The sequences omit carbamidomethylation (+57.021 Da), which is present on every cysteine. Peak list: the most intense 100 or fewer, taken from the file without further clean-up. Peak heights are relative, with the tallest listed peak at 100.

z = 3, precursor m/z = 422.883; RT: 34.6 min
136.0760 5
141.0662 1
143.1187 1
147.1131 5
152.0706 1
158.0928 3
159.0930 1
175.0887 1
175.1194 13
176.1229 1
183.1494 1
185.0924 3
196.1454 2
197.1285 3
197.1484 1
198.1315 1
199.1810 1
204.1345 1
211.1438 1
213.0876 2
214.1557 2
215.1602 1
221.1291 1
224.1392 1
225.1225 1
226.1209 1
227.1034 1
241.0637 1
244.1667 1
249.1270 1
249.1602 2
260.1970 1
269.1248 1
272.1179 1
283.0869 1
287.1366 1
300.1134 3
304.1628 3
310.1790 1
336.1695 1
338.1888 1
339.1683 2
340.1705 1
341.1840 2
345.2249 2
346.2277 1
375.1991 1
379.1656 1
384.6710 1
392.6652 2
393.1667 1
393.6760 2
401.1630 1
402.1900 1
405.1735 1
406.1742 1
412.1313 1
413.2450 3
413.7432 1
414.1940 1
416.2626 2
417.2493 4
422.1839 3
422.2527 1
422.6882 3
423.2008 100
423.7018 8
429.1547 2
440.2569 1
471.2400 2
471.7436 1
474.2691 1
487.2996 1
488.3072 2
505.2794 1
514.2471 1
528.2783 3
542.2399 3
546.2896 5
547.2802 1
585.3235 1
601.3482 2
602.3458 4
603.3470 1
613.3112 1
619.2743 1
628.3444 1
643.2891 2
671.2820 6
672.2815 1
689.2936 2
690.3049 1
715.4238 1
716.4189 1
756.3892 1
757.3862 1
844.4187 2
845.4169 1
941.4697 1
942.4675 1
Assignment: IPDPSESTVHGK [favoured, 80%]
Ions assigned: 147.11 (y1), 204.13 (y2), 440.26 (y4), 628.34 (y6), 844.42 (y8), 941.47 (y9), 471.24 (y9++), 211.14 (b2), 422.25 (y4-H2O), 414.19 (y8-NH3++), 183.15 (a2), 471.74 (y9++ isotope), 845.42 (y8 isotope), 942.47 (y9 isotope)

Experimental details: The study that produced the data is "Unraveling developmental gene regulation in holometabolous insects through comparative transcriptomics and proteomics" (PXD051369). The sample under study is from Bombyx mori. Recorded for this sample: material: whole animal; time: pupa, day 3 post-pupation; stage: pupa. Enzyme: trypsin. How were the spectra acquired? On Orbitrap Exploris 480, using HCD.